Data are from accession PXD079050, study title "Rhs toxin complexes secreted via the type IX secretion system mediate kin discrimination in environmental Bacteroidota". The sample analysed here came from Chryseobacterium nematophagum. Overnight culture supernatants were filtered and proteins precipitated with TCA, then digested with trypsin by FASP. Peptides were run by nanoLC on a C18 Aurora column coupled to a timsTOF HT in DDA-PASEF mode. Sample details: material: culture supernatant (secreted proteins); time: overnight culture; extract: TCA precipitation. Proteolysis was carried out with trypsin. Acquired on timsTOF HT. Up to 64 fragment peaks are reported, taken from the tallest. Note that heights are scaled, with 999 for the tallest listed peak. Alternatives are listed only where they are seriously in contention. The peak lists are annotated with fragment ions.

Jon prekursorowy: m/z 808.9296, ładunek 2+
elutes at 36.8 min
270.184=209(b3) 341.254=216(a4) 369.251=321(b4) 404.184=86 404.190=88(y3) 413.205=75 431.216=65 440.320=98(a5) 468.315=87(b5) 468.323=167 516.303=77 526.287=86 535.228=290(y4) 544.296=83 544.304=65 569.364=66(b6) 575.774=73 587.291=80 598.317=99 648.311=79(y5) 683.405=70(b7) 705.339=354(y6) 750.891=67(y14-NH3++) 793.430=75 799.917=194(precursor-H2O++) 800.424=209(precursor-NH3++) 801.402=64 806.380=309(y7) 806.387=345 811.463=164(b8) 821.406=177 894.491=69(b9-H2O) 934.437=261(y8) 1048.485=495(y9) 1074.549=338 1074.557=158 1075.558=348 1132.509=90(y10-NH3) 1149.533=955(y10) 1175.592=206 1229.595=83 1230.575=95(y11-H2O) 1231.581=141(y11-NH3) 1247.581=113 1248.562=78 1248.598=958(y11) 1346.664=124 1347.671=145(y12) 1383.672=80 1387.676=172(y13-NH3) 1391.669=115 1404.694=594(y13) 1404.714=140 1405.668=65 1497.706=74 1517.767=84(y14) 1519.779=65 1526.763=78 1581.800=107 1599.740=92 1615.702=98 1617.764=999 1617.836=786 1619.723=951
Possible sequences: {"VIGVVTNQTGLMNDR": "99%"}
Elemental formula: C67H117N21O23S
Precursor error: +5.8 ppm
Intensity explained: 51%
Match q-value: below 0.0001
Order not fixed by the main ion series: N13-R15
Probably co-isolated: ILSETPGVVVM[+15.9949]DDVK, 2+, precursor 809.43. Ions: b5 544.296, y7 821.406, y10 1074.549, y11 1175.592, y13 1391.669